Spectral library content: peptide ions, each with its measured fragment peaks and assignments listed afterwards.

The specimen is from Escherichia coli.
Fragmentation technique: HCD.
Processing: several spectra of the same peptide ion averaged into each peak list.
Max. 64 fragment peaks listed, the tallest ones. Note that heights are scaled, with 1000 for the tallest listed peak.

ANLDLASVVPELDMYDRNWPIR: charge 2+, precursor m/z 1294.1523
186.088 = 76 b2
226.119 = 69
323.520 = 79
323.643 = 102
323.689 = 68
323.771 = 71
385.257 = 122 y3
414.199 = 118 b4
455.215 = 65 int(PELD)
527.284 = 97 b5
571.335 = 88 y4
582.290 = 71
598.319 = 92 b6
625.810 = 183
668.340 = 79
685.370 = 176
695.372 = 87
739.865 = 81 y11++
749.381 = 72
766.413 = 170 b8-H2O
767.404 = 105 b8-NH3
784.420 = 103 b8
824.454 = 81 y6-NH3
841.481 = 641 y6
852.915 = 220 y13++
864.345 = 109
865.484 = 75 b9-H2O
866.466 = 78 b9-NH3
883.488 = 133 b9
902.445 = 98 y14++
995.496 = 78 y16++
1087.561 = 1000 y18++
1145.566 = 71
1232.595 = 104 y9-H2O
1233.595 = 113 y9-NH3
1250.615 = 469 y9
1276.621 = 103
1285.153 = 218 prec-H2O++
1285.648 = 449 prec-NH3++
1644.784 = 74
1687.796 = 360 y13-NH3
1704.808 = 129 y13
1787.852 = 105
2414.175 = 81
Match probability: 99%

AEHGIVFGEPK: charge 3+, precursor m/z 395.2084
169.097 = 29
175.119 = 130
183.149 = 50
185.165 = 40
186.088 = 23
187.072 = 98 int(GE)
195.088 = 92 int(HG)
197.128 = 58
199.108 = 38 int(EP-CO)
203.608 = 28
205.097 = 56 int(FG)
207.114 = 20
211.144 = 27
219.149 = 29
226.155 = 146 y2-H2O
227.102 = 48 int(EP)
240.632 = 191
244.166 = 1000 y2
246.016 = 27
249.098 = 31 int(EH-H2O)
261.126 = 22
267.109 = 39 int(EH)
267.655 = 126
280.176 = 25
281.653 = 23
282.181 = 30
288.203 = 54
289.153 = 58 y5++
290.166 = 194
293.098 = 35
308.171 = 56 int(HGI)
315.130 = 30
320.136 = 26 b3-H2O
324.129 = 34 int(EHG)
334.136 = 29 int(FGE)
338.146 = 77 b3
339.167 = 248
352.125 = 70
355.198 = 89 y3-H2O
367.171 = 25
369.140 = 30
377.157 = 40 b4-H2O
386.164 = 24
396.907 = 29
401.287 = 86
407.240 = 31 int(HGIV)
409.218 = 32
430.230 = 394 y4
437.214 = 26 int(EHGI)
449.215 = 66
451.230 = 73
480.257 = 178 a5
494.235 = 28
508.251 = 435 b5
516.315 = 60
531.962 = 63
549.969 = 24
577.298 = 513 y5
579.320 = 55 a6
580.269 = 129
603.346 = 237
607.320 = 178 b6
676.371 = 45 y6
677.324 = 154
Match probability: 99%